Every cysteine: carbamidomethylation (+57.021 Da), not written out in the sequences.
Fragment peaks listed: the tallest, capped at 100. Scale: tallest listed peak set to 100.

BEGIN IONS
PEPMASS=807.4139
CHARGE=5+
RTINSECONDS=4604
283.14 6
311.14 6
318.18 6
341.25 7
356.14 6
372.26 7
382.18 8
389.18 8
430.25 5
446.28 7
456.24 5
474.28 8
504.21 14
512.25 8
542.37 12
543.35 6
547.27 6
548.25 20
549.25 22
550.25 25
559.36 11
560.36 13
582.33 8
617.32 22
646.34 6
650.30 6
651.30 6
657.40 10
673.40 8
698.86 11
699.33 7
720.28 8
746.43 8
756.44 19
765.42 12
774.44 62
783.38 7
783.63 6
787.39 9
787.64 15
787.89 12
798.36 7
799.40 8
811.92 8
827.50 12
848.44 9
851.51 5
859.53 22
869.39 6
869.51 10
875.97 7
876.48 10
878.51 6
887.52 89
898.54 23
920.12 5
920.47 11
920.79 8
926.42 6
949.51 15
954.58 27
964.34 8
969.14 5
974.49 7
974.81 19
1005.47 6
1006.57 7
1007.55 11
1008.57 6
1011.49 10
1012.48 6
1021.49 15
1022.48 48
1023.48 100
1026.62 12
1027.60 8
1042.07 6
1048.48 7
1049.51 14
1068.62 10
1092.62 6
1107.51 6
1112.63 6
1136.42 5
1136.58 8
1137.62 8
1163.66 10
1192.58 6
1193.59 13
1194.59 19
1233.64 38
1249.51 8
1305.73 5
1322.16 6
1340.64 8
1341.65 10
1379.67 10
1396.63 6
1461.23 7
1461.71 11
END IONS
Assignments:
y3 +KPK 372.26
y5 +VA 542.37
y6 +D 657.40
y8 +AV 827.50
y9 +A 898.54
y11 +HQ 1163.66
y11²⁺ 582.33
y13 +AA 1305.73
y15²⁺ +MW 811.92
y16²⁺ +K 875.97
y17²⁺ +F 949.51
y24²⁺ 1322.16
y25²⁺ +D 1379.67
y25³⁺ 920.12
y26²⁺ +Y 1461.23
y26³⁺ 974.49
y28³⁺ +PQ 1049.51
b3 +KIV 341.25
b8 774.44
b9 +I 887.52
b11 +PQ 1112.63
b9-H2O 869.51
a9 859.53
internal-PQY 389.18
internal-PQYD 504.21
internal-PQYDTD 720.28
y16²⁺ iso1 876.48
What it could be: {"KIVSTTSGIPQYDTDEDTAIFKMWAAHQAAVDVAKPK": "probable, 90%"}
Modified residues: none | Molecular formula: C180H282N46O57S | Precursor error: +0.7 ppm | Matched intensity: 32% | Backbone bonds with an ion: 16 of 36 | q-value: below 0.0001 | Neutral mass: 4032.033 Da
Probable second peptide in the scan: AFYPEEISSMVLTK, charge 2, m/z 807.91; its peaks: b3 382.18, y7 765.42, y9 1007.55, y10 1136.58, y11 1233.64

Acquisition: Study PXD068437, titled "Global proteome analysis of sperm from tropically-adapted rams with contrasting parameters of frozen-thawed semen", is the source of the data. Sample from Ovis aries. Experimental condition: strain: hair sheep. Proteolytic enzyme: trypsin. Run on Q Exactive Plus.